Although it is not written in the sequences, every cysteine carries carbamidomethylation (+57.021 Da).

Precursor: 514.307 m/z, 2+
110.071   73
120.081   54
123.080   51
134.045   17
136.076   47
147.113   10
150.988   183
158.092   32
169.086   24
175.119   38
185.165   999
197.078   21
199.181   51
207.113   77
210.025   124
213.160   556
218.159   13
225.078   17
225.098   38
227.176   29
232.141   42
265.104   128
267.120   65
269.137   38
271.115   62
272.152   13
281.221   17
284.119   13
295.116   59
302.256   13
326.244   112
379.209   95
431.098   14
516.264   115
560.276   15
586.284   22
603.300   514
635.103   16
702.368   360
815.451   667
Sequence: VILVSHFGR
Match confidence: 0.99
PTMs: none | Calculated mass: 1026.5974 Da | Bond coverage: 7 of 8 | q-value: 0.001 | Neutral mass: 1026.599 Da
Assigned peaks:
m/z 110.071: imm(H)
m/z 120.081: imm(F)
m/z 158.092: y1-NH3
m/z 175.119: y1
m/z 185.165: a2
m/z 199.181: internal IL-CO
m/z 213.160: b2
m/z 225.098: internal SH
m/z 227.176: internal IL
m/z 232.141: y2
m/z 326.244: b3
m/z 379.209: y3
m/z 516.264: y4
m/z 603.300: y5
m/z 702.368: y6
m/z 815.451: y7

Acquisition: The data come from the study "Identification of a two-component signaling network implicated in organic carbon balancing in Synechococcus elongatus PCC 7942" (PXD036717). Species: Synechococcus elongatus PCC 7942 = FACHB-805. The proteins underwent trypsin digestion. MS instrument: Q Exactive. The peak lists were processed by MaxQuant, which moves fragments of known charge to their 1+ m/z.